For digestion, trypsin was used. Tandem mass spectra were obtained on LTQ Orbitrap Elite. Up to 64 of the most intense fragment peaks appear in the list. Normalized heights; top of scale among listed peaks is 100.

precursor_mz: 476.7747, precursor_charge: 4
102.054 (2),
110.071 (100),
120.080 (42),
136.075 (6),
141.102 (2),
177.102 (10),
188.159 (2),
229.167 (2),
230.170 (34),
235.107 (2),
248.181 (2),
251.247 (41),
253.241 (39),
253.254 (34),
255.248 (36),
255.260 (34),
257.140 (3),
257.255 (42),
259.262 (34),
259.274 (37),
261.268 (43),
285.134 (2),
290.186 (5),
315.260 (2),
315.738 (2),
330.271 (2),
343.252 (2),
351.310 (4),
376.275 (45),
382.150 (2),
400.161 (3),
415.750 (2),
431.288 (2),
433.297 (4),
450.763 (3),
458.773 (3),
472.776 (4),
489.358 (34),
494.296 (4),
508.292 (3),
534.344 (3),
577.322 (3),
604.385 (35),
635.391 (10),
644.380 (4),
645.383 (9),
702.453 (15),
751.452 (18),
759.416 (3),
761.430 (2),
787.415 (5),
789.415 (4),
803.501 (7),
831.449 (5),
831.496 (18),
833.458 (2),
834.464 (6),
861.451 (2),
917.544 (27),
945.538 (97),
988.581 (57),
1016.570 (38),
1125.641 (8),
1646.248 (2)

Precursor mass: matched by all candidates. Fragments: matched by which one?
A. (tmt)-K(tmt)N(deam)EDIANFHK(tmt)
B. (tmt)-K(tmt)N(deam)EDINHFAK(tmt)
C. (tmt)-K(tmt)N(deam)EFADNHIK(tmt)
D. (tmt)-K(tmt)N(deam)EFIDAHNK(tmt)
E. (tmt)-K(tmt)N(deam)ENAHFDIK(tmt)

The answer is E, (tmt)-K(tmt)N(deam)ENAHFDIK(tmt). Matching the b and y ions to the spectrum gives 3 for A, 3 for B, 4 for C, 3 for D and 9 for E.

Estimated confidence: confident
Ion assignments: immonium E (102.054); immonium H (110.071); immonium F (120.080); tag ion (230.170); internal HF-28 (257.140); internal HF (285.134); y1 (376.275); internal HFD (400.161); y2 (489.358); b6(2+) (577.322); y3 (604.385); b2 (702.453); y4 (751.452); a3 (803.501); b3 (831.496); a4 (917.544); b4 (945.538); a5 (988.581); b5 (1016.570)